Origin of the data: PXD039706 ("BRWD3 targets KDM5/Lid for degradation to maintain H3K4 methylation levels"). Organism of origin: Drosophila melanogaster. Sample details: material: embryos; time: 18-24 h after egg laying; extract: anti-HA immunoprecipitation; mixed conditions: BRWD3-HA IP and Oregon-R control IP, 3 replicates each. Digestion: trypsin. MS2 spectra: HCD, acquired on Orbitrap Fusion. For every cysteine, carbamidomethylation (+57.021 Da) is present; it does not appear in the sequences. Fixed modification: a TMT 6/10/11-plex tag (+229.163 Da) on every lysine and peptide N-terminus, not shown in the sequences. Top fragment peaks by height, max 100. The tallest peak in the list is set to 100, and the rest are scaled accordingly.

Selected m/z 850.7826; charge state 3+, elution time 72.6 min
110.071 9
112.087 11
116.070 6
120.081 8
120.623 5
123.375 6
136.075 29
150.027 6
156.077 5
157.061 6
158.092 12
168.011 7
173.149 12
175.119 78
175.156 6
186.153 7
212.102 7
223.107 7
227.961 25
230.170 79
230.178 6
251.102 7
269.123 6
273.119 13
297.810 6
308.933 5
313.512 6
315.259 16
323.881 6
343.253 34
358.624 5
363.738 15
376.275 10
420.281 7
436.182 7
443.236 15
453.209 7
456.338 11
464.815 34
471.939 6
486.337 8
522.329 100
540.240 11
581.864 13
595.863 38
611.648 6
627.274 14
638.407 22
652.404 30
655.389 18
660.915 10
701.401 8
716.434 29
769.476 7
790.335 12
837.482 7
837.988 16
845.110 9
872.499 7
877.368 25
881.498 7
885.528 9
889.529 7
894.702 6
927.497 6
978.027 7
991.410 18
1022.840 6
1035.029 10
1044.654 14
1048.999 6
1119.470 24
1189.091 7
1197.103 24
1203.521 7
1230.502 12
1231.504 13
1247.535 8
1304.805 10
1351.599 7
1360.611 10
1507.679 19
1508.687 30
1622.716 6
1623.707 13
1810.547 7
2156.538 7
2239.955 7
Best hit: LLKDDFLQQNSYSSYDR (99%)
PTMs: only the fixed ones | Chemical formula: C108[13C]8H178N26[15N]2O36 | Mass error: +3.6 ppm | Explained intensity: 62% | Bonds covered: 14 of 16 | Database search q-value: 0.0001 | From protein: V-type proton ATPase catalytic subunit A isoform 2 (Vha68-2, Q27331) | Organism: Drosophila melanogaster | Precursor neutral mass: 2549.326 Da | Order taken from the database: K3-D4, Y15-D16
Peak assignments: 175.12 (y1) | 453.21 (y3) | 540.24 (y4) | 627.27 (y5) | 790.34 (y6) | 877.37 (y7) | 991.41 (y8) | 1119.47 (y9) | 1247.54 (y10) | 1360.61 (y11) | 1507.68 (y12) | 1622.72 (y13) | 343.25 (b1) | 456.34 (b2) | 464.82 (b4 2+) | 522.33 (b5 2+) | 595.86 (b6 2+) | 652.40 (b7 2+) | 716.43 (b8 2+) | 837.48 (b10 2+) | 158.09 (y1-NH3) | 273.12 (y2-NH3) | 436.18 (y3-NH3) | 1230.50 (y10-NH3) | 315.26 (a1) | 845.11 (precursor-NH3 3+) | 223.11 (int. SY-CO) | 251.10 (int. SY) | 701.40 (int. LKDD) | 112.09 (imm. R-NH3) | 120.08 (imm. F) | 136.08 (imm. Y) | 230.17 (tag ion) | 1231.50 (y10-NH3 iso1) | 1508.69 (y12 iso1)